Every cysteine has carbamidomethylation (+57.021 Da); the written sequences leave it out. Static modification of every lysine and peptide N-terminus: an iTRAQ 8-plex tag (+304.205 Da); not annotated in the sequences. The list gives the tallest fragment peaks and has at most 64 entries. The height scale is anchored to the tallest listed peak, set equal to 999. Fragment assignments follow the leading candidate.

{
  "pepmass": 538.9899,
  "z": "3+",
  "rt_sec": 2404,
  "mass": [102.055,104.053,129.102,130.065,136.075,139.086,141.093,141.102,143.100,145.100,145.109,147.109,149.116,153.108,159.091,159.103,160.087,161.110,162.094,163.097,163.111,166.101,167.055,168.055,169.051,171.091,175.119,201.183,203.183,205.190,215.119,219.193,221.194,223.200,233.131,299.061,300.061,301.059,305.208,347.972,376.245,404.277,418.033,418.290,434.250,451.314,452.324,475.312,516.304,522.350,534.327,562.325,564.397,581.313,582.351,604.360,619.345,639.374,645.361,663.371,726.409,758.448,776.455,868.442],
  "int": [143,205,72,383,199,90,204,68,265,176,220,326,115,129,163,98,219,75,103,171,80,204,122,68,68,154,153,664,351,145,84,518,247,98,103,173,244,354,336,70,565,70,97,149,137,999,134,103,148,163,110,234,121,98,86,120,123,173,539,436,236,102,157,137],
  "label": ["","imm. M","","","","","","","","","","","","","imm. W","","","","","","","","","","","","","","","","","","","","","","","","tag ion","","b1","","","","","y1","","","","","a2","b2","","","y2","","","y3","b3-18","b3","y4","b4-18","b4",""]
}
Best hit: AWTIISGMK (high)
Modified residues: only the fixed ones
Elemental formula: C60[13C]14H123N17[15N]2O18S
Theoretical neutral mass: 1613.9425 Da
Precursor error: +3.3 ppm
Explained intensity: 34%
Bond coverage: 8 of 8
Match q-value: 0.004
Measured neutral mass: 1613.948 Da
Stretches of unproven order: none

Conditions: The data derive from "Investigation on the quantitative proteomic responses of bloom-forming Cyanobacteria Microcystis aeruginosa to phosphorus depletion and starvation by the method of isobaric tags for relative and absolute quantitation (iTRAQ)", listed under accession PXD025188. The sample under study is from Microcystis aeruginosa. The study asks how phosphorus limitation changes the proteome of the bloom-forming cyanobacterium Microcystis aeruginosa FACHB-905 and its microcystin production. Cultures were grown for 7 days at 5.4, 0.054 or 0 mg/L phosphorus, and biological replicates were combined in one 8-plex iTRAQ experiment. The runs are the 15 SCX fractions of that single labelled mixture. Sample details: strain: FACHB-905; material: cells; medium: BG-11 with varied phosphorus; time: 7 days; mixed conditions: phosphorus 5.4 mg/L (2 replicates), 0.054 mg/L (3 replicates), 0 mg/L (3 replicates); fraction: SCX fraction 7. The digesting enzyme was trypsin. Tandem mass spectra were obtained on Q Exactive HF by means of HCD fragmentation.